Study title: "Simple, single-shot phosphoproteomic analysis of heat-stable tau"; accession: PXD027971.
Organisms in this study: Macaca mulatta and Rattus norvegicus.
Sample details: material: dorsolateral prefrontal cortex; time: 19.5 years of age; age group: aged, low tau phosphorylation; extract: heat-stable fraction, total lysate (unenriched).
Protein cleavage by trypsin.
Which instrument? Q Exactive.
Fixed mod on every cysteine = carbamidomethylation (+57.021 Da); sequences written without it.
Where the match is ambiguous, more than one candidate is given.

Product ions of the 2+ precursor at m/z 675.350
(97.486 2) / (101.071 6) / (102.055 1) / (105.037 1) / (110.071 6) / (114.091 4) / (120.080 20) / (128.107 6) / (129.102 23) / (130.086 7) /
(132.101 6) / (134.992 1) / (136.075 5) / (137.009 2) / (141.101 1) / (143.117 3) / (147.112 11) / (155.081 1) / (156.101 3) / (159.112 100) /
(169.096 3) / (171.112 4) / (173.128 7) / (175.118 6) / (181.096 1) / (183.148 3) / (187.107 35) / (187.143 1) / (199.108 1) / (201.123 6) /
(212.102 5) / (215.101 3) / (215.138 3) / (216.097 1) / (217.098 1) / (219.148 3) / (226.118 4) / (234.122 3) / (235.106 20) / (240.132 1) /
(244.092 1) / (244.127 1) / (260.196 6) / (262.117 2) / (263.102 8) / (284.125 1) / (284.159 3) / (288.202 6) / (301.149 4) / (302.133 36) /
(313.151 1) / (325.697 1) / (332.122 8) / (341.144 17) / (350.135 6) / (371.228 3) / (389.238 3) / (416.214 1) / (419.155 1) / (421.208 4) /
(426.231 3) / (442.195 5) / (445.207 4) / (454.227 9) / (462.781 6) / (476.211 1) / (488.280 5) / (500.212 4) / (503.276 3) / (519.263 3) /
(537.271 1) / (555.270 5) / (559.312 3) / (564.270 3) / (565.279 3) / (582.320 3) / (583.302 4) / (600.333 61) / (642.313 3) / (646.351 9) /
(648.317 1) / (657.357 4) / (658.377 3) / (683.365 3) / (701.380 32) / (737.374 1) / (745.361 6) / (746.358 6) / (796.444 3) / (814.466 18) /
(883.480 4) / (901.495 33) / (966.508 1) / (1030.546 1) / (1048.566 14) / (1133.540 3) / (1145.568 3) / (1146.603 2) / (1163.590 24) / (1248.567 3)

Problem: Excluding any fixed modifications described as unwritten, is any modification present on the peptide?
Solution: The answer is yes: deamidation on N3.

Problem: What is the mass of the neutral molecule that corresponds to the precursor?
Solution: 1348.685 Da, where the mass equals 2 times (m/z − 1.00728).

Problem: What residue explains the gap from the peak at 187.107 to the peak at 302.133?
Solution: The spacing of 115.026 matches asparagine (N) with deamidation, whose residue mass is 115.027.

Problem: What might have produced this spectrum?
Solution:
1. SVN[Deamidated]FSLTPNEIK (confidence 0.99)

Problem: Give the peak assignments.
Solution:
mz,ion
159.112,a2
600.333,y5
302.133,b3
187.107,b2
901.495,y8
701.380,y6
1163.590,y10
129.102,y1-H2O
235.106,int FS
120.080,imm. F
814.466,y7
341.144,int PNE
1048.566,y9
147.112,y1
454.227,int PNEI
332.122,int N[Deamidated]FS-H2O
263.102,int N[Deamidated]F
173.128,int SL-CO
130.086,y1-NH3
260.196,y2
350.135,int N[Deamidated]FS
201.123,int SL
212.102,int PN
442.195,int TPNE
171.112,int TP-CO
583.302,y5-NH3
883.480,y8-H2O
582.320,y5-H2O
426.231,int LTPN
503.276,y4
389.238,y3
215.101,int VN[Deamidated]
371.228,y3-H2O
683.365,y6-H2O
215.138,int LT
169.096,b2-H2O
187.143,int LT-CO
313.151,int TPN
217.098,int FS-H2O
216.097,int NE-CO
244.092,int NE
284.125,b3-H2O
181.096,int TP-H2O
1030.546,y9-H2O
199.108,int TP
102.055,imm. E